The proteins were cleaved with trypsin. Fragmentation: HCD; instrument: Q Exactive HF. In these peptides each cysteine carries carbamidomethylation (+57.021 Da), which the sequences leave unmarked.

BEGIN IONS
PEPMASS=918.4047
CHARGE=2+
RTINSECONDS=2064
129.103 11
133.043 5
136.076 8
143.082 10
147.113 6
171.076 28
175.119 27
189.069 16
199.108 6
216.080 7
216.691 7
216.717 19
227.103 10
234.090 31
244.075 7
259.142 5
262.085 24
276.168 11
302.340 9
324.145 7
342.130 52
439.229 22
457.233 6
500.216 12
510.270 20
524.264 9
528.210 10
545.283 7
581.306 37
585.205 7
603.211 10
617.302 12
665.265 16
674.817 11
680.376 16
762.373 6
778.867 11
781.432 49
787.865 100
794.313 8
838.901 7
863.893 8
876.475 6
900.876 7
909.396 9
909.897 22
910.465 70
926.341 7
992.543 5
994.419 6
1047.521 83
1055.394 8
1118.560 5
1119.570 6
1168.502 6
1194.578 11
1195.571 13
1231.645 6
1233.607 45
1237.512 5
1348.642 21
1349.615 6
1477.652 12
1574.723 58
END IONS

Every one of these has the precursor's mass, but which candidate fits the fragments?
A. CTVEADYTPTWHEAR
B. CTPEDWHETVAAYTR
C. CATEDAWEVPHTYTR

It's B: CTPEDWHETVAAYTR. Number of matched b and y ions: 4 for A, 21 for B and 3 for C.

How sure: 0.99
Annotation:
mz,ion
787.87,y13++
1047.52,y9+
910.47,y8+
1574.72,y13+
342.13,int. PED
781.43,y7+
1233.61,y10+
581.31,y5+
234.09,a2+
175.12,y1+
262.09,b2+
439.23,y3+
909.90,prec-NH3++
1348.64,y11+
510.27,y4+
680.38,y6+
665.27,int. PEDWH
1477.65,y12+
617.30,y10++
276.17,y2+
778.87,y13-H2O++
674.82,y11++
227.10,int. PE
528.21,int. PEDW
143.08,int. AA
603.21,b5+
524.26,y9++
909.40,prec-H2O++
136.08,immonium Y
794.31,int. PEDWHE
1055.39,b8+
244.08,b2-H2O+
324.15,int. WH
926.34,b7+
585.21,b5-H2O+
199.11,int. TP
133.04,a1+
259.14,y2-NH3+
1237.51,b10-H2O+